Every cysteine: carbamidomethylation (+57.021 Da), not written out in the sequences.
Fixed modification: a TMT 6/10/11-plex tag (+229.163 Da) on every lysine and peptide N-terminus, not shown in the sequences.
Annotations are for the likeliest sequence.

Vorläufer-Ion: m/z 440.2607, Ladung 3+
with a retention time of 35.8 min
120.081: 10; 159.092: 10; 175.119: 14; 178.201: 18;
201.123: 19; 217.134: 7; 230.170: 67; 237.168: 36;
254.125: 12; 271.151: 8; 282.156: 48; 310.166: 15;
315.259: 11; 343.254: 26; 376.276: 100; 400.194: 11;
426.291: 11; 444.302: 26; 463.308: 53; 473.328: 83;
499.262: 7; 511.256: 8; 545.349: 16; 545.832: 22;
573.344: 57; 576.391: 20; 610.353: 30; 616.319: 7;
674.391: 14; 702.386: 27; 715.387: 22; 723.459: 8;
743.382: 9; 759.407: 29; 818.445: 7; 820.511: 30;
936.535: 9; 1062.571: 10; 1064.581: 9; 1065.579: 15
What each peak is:
376.276,y1+
473.328,y2+
237.168,y2++
343.254,b1+
444.302,b2+
573.344,b3+
702.386,b4+
759.407,b5+
426.291,b2-H2O+
315.259,a1+
545.349,a3+
674.391,a4+
230.170,cleaved tag
Candidates:
1) LTEEGSPK | 99%
Formula: C52[13C]8H101N11[15N]2O19
Calculated mass: 1317.7546 Da
Explained intensity: 54%
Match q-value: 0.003
Order not shown by the fragments: none

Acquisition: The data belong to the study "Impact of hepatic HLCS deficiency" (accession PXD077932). Derived from Mus musculus. Experimental condition: run type: fraction series; material: liver; genotype: Hlcs floxed; time: 24 h fasted; tmt mix: eGFP-injected control and iCre-injected Hlcs liver knockout; fraction: 13. The digestion used trypsin. Fragment spectra were generated by HCD and measured on Orbitrap Fusion Lumos.